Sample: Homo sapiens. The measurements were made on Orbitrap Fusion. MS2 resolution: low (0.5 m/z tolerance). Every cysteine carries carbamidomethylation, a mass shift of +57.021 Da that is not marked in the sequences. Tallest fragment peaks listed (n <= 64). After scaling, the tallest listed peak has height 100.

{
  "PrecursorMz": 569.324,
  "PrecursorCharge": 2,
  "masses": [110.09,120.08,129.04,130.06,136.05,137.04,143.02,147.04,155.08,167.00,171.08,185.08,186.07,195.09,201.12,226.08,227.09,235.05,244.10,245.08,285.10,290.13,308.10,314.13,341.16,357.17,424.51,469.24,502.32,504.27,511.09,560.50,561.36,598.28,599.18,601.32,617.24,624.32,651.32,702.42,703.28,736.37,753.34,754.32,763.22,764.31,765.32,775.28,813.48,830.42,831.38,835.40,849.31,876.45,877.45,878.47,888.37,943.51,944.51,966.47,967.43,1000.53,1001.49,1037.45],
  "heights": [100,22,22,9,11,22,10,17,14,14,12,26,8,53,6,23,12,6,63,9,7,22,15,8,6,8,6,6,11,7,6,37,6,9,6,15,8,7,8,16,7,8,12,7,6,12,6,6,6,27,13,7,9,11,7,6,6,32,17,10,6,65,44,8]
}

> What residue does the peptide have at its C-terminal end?
Arginine, R.

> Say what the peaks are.
185.08: y1
502.32: y4
601.32: y5
702.42: y6
830.42: y7
943.51: y8
1000.53: y9
195.09: b2
308.10: b3
314.13: y2-H2O
813.48: y7-NH3
290.13: b3-H2O
167.00: a2
560.50: parent-H2O++
120.08: immonium F
703.28: y6 isotope
831.38: y7 isotope
944.51: y8 isotope
1001.49: y9 isotope

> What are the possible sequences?
HGLQTVGIFR[Label:13C(6)15N(4)] (very strong)

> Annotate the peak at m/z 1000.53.
The peak at m/z 1000.53 is assigned to y9, which represents the last 9 residues (GLQTVGIFR), charge 1+.